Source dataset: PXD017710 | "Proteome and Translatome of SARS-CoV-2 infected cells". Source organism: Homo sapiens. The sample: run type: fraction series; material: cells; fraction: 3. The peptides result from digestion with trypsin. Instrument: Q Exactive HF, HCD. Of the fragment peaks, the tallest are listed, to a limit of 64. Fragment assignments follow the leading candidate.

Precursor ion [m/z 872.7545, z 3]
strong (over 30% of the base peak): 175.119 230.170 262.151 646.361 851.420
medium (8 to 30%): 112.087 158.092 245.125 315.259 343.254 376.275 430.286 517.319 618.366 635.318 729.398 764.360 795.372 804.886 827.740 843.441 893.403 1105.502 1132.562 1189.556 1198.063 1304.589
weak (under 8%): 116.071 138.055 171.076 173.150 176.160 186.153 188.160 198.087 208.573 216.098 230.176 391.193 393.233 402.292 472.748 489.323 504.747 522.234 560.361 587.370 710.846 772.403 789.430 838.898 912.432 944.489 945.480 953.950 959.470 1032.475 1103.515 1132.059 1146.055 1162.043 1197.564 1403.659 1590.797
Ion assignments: 175.119 y1 +R; 262.151 y2 +S; 391.193 y3 +E; 522.234 y4 +M; 635.318 y5 +L; 764.360 y6 +E; 893.403 y7 +E; 710.846 y12(2+); 804.886 y14(2+) +ST; 912.432 y16(2+) +NT; 343.254 b1 +(tmt)-L; 430.286 b2 +S; 517.319 b3 +S; 646.361 b4 +E; 158.092 y1-NH3; 245.125 y2-NH3; 1032.475 y8-NH3; 1103.515 y9-NH3; 1189.556 y10-H2O; 1304.589 y11-NH3; 1403.659 y12-NH3; 729.398 b5-CH4SO; 843.441 b6-CH4SO; 944.489 b7-CH4SO; 1132.562 b9-CH4SO; 315.259 a1; 402.292 a2; 489.323 a3; 618.366 a4; 851.420 parent-CH4SO(3+); 198.087 internal NT-H2O; 216.098 internal NT; 112.087 immonium R-NH3; 230.170 whole tag
Candidates: {"(tmt)-LSSEM(ox)NTSTVNSAREELMESR": "99%"}
Modifications: a TMT 6/10/11-plex tag on the N-terminus and oxidation on M5
Calculated mass: 2615.2370 Da
Bonds covered: 14 of 20
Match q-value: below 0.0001
Precursor neutral mass: 2615.242 Da